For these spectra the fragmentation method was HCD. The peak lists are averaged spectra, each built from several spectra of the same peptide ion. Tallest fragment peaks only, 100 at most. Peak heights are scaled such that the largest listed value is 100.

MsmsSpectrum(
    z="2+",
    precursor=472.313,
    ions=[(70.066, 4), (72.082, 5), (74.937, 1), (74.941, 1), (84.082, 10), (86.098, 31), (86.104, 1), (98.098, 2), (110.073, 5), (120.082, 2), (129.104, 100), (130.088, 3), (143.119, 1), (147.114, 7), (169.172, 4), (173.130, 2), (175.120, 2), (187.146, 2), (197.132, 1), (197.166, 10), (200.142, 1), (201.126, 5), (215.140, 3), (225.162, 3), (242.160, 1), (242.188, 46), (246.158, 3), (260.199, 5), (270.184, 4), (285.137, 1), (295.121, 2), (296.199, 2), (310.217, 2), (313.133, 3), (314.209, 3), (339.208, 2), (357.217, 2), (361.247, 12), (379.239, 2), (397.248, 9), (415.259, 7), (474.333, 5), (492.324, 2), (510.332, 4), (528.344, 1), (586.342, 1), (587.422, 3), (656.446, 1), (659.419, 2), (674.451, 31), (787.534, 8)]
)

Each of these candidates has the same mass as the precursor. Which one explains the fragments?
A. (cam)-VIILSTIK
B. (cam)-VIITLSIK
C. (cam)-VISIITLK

The answer is C.

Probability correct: 99%
Assignments:
129.104 a1
242.188 a2
86.098 imm L/I
674.451 y6
361.247 y3
84.082 imm K-NH3
787.534 y7
147.114 y1
415.259 int. SIIT
201.126 int. IS
260.199 y2
474.333 y4
72.082 imm V
270.184 b2
314.209 int. ISI
215.140 int. IT
130.088 y1-NH3
587.422 y5
173.130 int. IS-CO
296.199 int. ISI-H2O
339.208 b3-H2O
187.146 int. IT-CO
357.217 b3
197.132 int. IT-H2O
656.446 y6-H2O